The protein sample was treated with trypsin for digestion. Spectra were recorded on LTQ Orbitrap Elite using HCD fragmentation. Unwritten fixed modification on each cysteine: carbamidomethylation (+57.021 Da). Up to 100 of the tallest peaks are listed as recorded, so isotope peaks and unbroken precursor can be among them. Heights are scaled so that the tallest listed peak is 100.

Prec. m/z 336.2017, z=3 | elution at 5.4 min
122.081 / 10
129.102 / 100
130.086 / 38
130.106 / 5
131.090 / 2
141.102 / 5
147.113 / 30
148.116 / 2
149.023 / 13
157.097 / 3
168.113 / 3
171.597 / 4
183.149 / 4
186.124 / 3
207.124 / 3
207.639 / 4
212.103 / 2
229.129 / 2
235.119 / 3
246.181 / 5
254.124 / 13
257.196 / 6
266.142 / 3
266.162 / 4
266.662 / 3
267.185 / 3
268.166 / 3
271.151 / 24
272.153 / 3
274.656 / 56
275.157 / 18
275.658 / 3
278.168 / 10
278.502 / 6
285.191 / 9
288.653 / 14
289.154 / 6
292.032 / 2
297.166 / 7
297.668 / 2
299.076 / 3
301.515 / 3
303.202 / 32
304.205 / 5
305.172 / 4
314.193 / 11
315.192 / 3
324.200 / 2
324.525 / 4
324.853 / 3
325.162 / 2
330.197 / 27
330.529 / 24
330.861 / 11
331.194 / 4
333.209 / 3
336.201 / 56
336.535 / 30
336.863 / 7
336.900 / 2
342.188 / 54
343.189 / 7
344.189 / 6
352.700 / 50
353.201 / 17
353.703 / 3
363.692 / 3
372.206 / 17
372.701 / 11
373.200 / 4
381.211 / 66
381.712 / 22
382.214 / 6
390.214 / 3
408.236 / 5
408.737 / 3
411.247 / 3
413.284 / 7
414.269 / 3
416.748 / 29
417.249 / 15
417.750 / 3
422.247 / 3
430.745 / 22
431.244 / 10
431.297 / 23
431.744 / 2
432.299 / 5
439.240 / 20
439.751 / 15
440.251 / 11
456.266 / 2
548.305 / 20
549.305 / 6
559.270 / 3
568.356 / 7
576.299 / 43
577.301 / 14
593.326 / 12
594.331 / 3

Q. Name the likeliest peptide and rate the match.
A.
#1 NRAPHKGVK (99%)

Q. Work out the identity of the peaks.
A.
| m/z | ion |
|---|---|
| 129.10 | y1-H2O+ |
| 130.09 | y1-NH3+ |
| 130.11 | y1-H2O+ 13C |
| 131.09 | y1-NH3+ 13C |
| 147.11 | y1+ |
| 148.12 | y1+ 13C |
| 157.10 | internal GV |
| 171.60 | b3++ |
| 186.12 | internal KG |
| 207.12 | internal PH-CO |
| 207.64 | y4-NH3++ |
| 235.12 | internal PH |
| 246.18 | y2+ |
| 254.12 | b2-NH3+ |
| 266.16 | internal HK |
| 271.15 | b2+ |
| 272.15 | b2+ 13C |
| 285.19 | y3-H2O+ |
| 288.65 | b5++ |
| 289.15 | b5++ 13C |
| 303.20 | y3+ |
| 304.21 | y3+ 13C |
| 314.19 | a3+ |
| 325.16 | b3-NH3+ |
| 330.20 | p-H2O+++ |
| 330.53 | p-H2O+++ 13C |
| 330.86 | p-H2O+++ 13C2 |
| 331.19 | p-H2O+++ 13C3 |
| 333.21 | y6++ |
| 336.20 | p+++ |
| 336.54 | p+++ 13C |
| 342.19 | b3+ |
| 343.19 | b3+ 13C |
| 352.70 | b6++ |
| 353.20 | b6++ 13C |
| 353.70 | b6++ 13C2 |
| 372.21 | b7-H2O++ |
| 372.70 | b7-NH3++ |
| 373.20 | b7-NH3++ 13C |
| 381.21 | b7++ |
| 381.71 | b7++ 13C |
| 382.21 | b7++ 13C2 |
| 411.25 | a4+ |
| 413.28 | y4-H2O+ |
| 414.27 | y4-NH3+ |
| 422.25 | internal HKGV |
| 430.75 | b8++ |
| 431.24 | b8++ 13C |
| 431.30 | y4+ |
| 431.74 | b8++ 13C2 |
| 432.30 | y4+ 13C |
| 439.24 | b4+ |
| 548.31 | a5+ |
| 549.31 | a5+ 13C |
| 559.27 | b5-NH3+ |
| 568.36 | y5+ |
| 576.30 | b5+ |
| 577.30 | b5+ 13C |

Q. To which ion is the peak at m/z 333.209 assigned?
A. The ion at m/z 333.209 is y6++, corresponding to the last 6 residues (PHKGVK), charge 2+.

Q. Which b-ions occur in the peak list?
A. b2, b3, b4, b5, b6, b7 and b8.

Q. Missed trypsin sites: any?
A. 2, after R2 and K6.

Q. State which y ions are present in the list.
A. y1, y2, y3, y4, y5 and y6.